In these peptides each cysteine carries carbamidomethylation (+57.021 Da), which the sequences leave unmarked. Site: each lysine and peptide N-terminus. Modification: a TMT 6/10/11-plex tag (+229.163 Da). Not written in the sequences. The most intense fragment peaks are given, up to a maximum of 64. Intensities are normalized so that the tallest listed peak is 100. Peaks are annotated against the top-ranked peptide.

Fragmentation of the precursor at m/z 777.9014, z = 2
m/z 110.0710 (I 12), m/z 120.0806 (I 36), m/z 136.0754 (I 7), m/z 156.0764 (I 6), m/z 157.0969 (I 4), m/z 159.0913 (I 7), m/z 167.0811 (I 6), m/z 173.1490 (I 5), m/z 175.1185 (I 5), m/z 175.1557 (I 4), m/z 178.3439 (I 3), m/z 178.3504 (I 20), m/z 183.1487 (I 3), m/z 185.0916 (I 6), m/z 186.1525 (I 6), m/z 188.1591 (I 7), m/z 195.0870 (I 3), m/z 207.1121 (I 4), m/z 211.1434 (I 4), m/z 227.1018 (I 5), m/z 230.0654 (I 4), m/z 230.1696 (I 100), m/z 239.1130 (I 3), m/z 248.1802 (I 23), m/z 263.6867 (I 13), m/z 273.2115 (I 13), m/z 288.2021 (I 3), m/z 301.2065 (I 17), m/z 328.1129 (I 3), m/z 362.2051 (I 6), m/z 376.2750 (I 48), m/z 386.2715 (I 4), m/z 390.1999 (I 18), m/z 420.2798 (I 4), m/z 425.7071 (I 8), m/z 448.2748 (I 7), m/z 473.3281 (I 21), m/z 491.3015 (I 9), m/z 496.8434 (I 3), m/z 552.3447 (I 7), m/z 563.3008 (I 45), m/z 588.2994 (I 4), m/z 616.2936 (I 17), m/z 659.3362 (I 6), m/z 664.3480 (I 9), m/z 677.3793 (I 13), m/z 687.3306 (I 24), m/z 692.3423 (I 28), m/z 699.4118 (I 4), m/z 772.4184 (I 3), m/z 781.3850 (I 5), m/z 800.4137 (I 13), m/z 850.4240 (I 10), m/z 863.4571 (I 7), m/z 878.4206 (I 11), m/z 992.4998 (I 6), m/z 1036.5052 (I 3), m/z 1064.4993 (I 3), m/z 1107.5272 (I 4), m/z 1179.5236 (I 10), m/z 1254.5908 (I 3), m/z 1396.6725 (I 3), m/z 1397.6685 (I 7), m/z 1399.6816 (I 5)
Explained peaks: 376.2750 [y1], 491.3015 [y2], 677.3793 [y3], 863.4571 [y4], 992.4998 [y5], 1107.5272 [y6], 1254.5908 [y7], 301.2065 [b1], 448.2748 [b2], 563.3008 [b3], 692.3423 [b4], 878.4206 [b5], 1064.4993 [b6], 1179.5236 [b7], 273.2115 [a1], 420.2798 [a2], 664.3480 [a4], 850.4240 [a5], 1036.5052 [a6], 120.0806 [Imm-F], 159.0913 [Imm-W], 230.1696 [tag ion]
Putative peptide: AFDEWWDK (almost certain)
PTMs: only the fixed ones
Theoretical neutral mass: 1553.7920 Da
Explained intensity: 55%
Bond coverage: 7 of 7
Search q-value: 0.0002
Measured neutral mass: 1553.788 Da

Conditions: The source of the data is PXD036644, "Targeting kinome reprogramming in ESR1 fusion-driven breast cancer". Organisms in this study: Homo sapiens and Mus musculus. The sample: material: patient-derived xenograft tumor; clinical group: ER-positive breast cancer; fraction: 04. Peptides were produced with trypsin as the protease. MS instrument: LTQ Orbitrap | fragmentation: HCD.